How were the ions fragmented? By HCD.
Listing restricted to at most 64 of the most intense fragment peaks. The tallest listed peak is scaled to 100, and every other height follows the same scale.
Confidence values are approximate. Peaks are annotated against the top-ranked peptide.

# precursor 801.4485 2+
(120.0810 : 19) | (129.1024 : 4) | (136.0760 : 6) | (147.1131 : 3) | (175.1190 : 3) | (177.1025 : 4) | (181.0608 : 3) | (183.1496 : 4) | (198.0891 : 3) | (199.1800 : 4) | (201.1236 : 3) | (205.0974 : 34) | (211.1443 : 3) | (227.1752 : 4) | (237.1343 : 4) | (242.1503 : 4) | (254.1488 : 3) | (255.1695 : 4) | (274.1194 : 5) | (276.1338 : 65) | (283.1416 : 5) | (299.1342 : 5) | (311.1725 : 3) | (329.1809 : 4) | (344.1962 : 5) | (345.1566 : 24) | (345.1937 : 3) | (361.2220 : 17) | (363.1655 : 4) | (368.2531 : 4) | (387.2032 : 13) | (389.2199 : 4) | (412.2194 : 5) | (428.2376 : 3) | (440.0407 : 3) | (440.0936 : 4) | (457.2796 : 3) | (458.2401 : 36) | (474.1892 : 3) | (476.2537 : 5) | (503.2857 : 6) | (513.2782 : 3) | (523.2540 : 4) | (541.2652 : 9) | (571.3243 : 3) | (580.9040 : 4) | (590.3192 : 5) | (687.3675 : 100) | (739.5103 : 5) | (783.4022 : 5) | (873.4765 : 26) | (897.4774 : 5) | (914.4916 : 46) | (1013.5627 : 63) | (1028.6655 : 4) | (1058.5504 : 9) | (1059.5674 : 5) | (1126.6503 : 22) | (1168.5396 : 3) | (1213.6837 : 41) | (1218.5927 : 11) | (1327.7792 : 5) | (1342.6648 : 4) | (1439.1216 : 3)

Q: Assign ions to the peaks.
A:
147.1131: y1
503.2857: y4
590.3192: y5
687.3675: y6
914.4916: y8
1013.5627: y9
1126.6503: y10
1213.6837: y11
205.0974: b2
276.1338: b3
389.2199: b4
476.2537: b5
129.1024: y1-H2O
897.4774: y8-NH3
458.2401: b5-H2O
571.3243: b6-H2O
177.1025: a2
361.2220: a4
183.1496: int LP-CO
201.1236: int LS
211.1443: int LP
242.1503: int GAL
299.1342: int PSN
329.1809: int GALS
412.2194: int NLPS
541.2652: int PSNLE
120.0810: imm F

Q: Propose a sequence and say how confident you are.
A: FGALSIVNLPSNLEK
Posterior probability: 99%

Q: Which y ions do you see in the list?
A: y1, y4, y5, y6, y8, y9, y10 and y11.

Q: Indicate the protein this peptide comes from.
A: ATP-binding cassette sub-family E member 1 (ABCE1, P61221), residues 67 to 81.

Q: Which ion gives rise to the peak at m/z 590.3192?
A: The identity of the m/z 590.3192 peak is y5: the last 5 residues (SNLEK), charge 1+.

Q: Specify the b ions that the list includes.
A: b2, b3, b4 and b5.